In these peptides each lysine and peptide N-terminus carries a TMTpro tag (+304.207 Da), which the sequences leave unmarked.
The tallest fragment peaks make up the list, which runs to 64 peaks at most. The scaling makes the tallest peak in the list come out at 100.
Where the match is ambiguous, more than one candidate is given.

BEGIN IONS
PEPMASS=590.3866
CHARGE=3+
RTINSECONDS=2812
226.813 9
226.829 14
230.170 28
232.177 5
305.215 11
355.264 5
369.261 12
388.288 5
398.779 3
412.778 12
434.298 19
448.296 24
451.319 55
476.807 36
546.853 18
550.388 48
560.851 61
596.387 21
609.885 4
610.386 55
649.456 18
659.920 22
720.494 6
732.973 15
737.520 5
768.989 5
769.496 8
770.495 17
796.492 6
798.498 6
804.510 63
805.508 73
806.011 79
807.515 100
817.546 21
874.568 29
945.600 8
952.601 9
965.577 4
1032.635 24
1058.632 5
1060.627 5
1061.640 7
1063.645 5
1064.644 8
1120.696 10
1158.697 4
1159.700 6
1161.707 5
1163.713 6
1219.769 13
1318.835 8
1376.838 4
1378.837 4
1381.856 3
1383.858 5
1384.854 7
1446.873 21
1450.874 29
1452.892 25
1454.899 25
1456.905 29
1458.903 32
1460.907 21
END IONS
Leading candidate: KSAGPAVVK (confident)
Modified residues: only the fixed ones | Chemical formula: C62[13C]21H144N14[15N]6O20 | Calculated monoisotopic mass: 1768.1392 Da | Cleavages seen: 8 of 8 | Protein: Small ribosomal subunit protein uS2 (rpsB, Q6MGY6) | Position in protein: 272-280 | Organism: Bdellovibrio bacteriovorus | Residues the ladder does not order: none
Annotated peaks:
305.215	cleaved tag
369.261	b1^2
412.778	b2^2
434.298	y1-NH3
448.296	b3^2
451.319	y1
476.807	b4^2
550.388	y2
560.851	b6^2
610.386	b7^2
649.456	y3
659.920	b8^2
720.494	y4
737.520	b1
807.515	b2-NH3
817.546	y5
874.568	y6
945.600	y7
952.601	b4
1032.635	y8
1120.696	b6
1219.769	b7
1318.835	b8

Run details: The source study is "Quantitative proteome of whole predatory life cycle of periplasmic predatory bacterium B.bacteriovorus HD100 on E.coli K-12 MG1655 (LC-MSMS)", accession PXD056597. The sample under study is from Bdellovibrio bacteriovorus HD100. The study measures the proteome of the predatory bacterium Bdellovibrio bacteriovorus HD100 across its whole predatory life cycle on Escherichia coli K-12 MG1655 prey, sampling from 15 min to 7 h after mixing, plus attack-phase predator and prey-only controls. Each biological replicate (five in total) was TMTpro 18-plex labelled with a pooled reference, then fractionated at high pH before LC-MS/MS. Recorded for this sample: strain: HD100 and K-12 MG1655; material: cell pellet; genotype: wild type; medium: Ca/HEPES buffer. Peptides were generated by digestion with trypsin. The instrument was Orbitrap Fusion Lumos.